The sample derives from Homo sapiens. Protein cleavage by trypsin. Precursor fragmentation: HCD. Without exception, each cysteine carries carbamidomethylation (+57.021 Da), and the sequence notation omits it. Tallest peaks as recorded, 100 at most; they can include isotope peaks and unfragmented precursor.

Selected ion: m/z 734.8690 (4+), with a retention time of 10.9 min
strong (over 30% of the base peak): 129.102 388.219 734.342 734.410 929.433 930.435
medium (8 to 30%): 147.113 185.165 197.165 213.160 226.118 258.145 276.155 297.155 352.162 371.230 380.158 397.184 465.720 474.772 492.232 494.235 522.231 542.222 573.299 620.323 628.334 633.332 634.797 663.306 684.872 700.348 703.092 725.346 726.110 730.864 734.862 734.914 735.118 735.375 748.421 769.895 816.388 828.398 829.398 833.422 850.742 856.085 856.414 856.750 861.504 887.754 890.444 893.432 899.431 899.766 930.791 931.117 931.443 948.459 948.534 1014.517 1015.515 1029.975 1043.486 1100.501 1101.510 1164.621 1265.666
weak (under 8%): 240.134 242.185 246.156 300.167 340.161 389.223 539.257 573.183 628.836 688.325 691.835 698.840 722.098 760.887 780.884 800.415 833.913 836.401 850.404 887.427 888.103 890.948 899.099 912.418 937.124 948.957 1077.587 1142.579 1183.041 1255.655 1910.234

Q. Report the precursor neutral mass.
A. 2935.447 Da. Working: subtract the proton mass 1.00728 from the m/z, then multiply by 4.

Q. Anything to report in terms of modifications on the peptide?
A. No modifications to list.

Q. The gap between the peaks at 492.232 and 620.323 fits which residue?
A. Measured gap 128.091 versus residue mass 128.095: a match to lysine (K).

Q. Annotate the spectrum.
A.
147.113 y_1 +K
276.155 y_2 +E
492.232 y_4 +SE
620.323 y_5 +K
748.421 y_6 +K
861.504 y_7 +I
948.534 y_8 +S
474.772 y_8²⁺
1077.587 y_9 +E
1164.621 y_10 +S
1265.666 y_11 +T
633.332 y_11²⁺
833.422 y_16²⁺
890.444 y_17²⁺ +N
856.085 y_24³⁺
899.099 y_25³⁺ +E
242.185 b_2 +KI
371.230 b_3 +E
800.415 b_7
700.348 b_13²⁺
836.401 b_16²⁺ +SGQ
930.791 b_26³⁺
129.102 y_1-H2O
258.145 y_2-H2O
760.887 y_14-NH3²⁺
691.835 b_13-NH3²⁺
1029.975 b_20-NH3²⁺
856.414 y_24³⁺ iso1
856.750 y_24³⁺ iso2
890.948 y_17²⁺ iso1
899.431 y_25³⁺ iso1
899.766 y_25³⁺ iso2
931.117 b_26³⁺ iso1
931.443 b_26³⁺ iso2

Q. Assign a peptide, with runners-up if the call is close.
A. KIEGKDEKNDNGASGQTSESIKKSEEK, 0.99

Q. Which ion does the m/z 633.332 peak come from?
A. mz=633.332; ion=y_11²⁺; description=the last 11 residues (TSESIKKSEEK), charge 2+

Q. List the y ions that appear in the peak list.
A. y1, y2, y4, y5, y6, y7, y8, y9, y10, y11, y16, y17, y24 and y25.